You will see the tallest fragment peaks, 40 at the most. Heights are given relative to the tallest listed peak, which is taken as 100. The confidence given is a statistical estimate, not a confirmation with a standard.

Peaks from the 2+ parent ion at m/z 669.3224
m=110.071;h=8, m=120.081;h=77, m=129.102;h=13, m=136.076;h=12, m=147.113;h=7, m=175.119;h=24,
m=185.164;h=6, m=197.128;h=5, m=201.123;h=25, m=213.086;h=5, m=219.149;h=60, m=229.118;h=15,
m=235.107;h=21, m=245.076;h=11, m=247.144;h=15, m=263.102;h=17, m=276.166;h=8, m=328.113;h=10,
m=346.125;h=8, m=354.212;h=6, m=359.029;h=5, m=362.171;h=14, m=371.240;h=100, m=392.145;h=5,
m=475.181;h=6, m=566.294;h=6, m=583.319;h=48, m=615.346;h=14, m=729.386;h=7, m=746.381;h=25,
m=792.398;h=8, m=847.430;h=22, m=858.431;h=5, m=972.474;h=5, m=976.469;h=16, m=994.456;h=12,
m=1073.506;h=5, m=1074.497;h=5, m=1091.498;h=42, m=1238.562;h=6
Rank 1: VFDETYPDPVR, 99%
Molecular formula: C61H88N14O20 | Theoretical neutral mass: 1336.6299 Da | Mass error: +0.2 ppm | Explained intensity: 78% | Protein match: Alanine--tRNA ligase, cytoplasmic (AARS1, P49588) | Location: 685-695 | Organism: Homo sapiens | Measured neutral mass: 1336.630 Da
Fragment matches:
371.240  y3+
120.081  immonium F
219.149  a2+
583.319  y5+
1091.498  y9+
746.381  y6+
175.119  y1+
847.430  y7+
235.107  internal-FD-CO
263.102  internal-FD
976.469  y8+
247.144  b2+
362.171  b3+
136.076  immonium Y
245.076  internal-DE
328.113  internal-DET-H2O
346.125  internal-DET
354.212  y3-NH3+
566.294  y5-NH3+
1238.562  y10+
392.145  internal-FDE
213.086  internal-PD
197.128  internal-PV

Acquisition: Species of origin: Homo sapiens. Precursors were fragmented using HCD.